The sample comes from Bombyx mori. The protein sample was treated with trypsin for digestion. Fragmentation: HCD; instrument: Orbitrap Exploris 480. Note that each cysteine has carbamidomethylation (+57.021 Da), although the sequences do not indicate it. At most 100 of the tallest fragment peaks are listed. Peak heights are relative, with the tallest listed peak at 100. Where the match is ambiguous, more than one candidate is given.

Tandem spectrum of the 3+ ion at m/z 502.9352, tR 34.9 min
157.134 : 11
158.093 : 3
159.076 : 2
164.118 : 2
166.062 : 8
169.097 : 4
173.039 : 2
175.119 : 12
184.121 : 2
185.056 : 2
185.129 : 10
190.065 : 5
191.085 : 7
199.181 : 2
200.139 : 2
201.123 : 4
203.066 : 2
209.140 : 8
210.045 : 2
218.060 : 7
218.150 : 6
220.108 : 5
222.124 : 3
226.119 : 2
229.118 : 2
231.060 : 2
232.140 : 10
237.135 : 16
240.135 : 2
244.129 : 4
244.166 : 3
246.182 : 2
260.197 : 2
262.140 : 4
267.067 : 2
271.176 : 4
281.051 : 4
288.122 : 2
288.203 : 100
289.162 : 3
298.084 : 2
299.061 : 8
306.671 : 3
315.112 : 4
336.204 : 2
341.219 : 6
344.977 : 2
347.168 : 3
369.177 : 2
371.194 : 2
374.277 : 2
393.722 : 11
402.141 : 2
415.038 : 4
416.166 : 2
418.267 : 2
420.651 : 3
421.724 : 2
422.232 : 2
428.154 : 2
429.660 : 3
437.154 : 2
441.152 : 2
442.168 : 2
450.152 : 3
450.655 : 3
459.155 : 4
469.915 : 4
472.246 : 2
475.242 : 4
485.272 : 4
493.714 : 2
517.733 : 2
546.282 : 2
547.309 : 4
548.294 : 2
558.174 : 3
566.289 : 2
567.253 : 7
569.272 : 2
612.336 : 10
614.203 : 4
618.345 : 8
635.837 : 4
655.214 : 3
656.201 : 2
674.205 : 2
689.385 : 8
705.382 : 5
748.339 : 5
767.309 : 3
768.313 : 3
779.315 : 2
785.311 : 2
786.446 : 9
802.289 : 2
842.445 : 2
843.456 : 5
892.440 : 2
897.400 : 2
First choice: VHVDITHSEDKVK [probable]
Mods: none | Formula: C65H107N19O22 | Calculated monoisotopic mass: 1505.7838 Da | Mass error: -0.0 ppm | Intensity explained: 12% | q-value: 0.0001 | Protein match: K Homology domain-containing protein (A0A8R2QUL6) | Species: Bombyx mori | Precursor neutral mass: 1505.784 Da | Residues the ladder does not order: E9-D10, V12-K13
Peak annotations: 209.140 -> a2 | 226.119 -> b4++ | 237.135 -> b2 | 246.182 -> y2 | 336.204 -> b3 | 374.277 -> y3 | 421.724 -> y7++ | 469.915 -> y12+++ | 472.246 -> y8++ | 618.345 -> y5 | 635.837 -> y11++ | 705.382 -> y6 | 842.445 -> y7
Probably mixed in: CGPAAESIAK [z=2] - 218.060 -> b2 | 218.150 -> y2 | 315.112 -> b3 | 418.267 -> y4 | 547.309 -> y5 | 689.385 -> y7 | 843.456 -> y9